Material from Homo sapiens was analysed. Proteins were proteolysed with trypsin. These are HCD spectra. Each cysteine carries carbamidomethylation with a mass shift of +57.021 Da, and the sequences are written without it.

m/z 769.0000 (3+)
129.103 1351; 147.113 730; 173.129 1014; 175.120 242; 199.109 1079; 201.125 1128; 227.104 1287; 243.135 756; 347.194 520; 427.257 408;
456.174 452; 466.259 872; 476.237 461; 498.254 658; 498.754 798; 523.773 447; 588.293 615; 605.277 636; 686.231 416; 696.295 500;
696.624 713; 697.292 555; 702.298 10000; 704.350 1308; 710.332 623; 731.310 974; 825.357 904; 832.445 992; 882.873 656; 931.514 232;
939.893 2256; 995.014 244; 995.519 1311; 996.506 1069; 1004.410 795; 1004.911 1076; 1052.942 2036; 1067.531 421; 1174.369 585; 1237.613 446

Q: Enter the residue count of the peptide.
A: 20 residues long.

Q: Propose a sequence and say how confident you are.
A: LSPENDDDEDEDVKVEEAEK
Confidence: 99%
Lower-ranked matches: none

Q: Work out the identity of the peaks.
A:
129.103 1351 y_1-H2O; 147.113 730 y_1; 173.129 1014 a_2; 175.120 242 n/a; 199.109 1079 n/a; 201.125 1128 b_2; 227.104 1287 n/a; 243.135 756 n/a; 347.194 520 y_3; 427.257 408 n/a;
456.174 452 internal PEND; 466.259 872 y_8++; 476.237 461 y_4; 498.254 658 n/a; 498.754 798 n/a; 523.773 447 y_9++; 588.293 615 y_10++; 605.277 636 y_5; 686.231 416 internal PENDDD; 696.295 500 n/a;
696.624 713 n/a; 697.292 555 n/a; 702.298 10000 y_18+++; 704.350 1308 y_6; 710.332 623 y_12++; 731.310 974 y_19+++; 825.357 904 y_14++; 832.445 992 y_7; 882.873 656 y_15++; 931.514 232 y_8;
939.893 2256 y_16++; 995.014 244 n/a; 995.519 1311 n/a; 996.506 1069 n/a; 1004.410 795 y_17++; 1004.911 1076 y_17++ M+1; 1052.942 2036 y_18++; 1067.531 421 n/a; 1174.369 585 n/a; 1237.613 446 n/a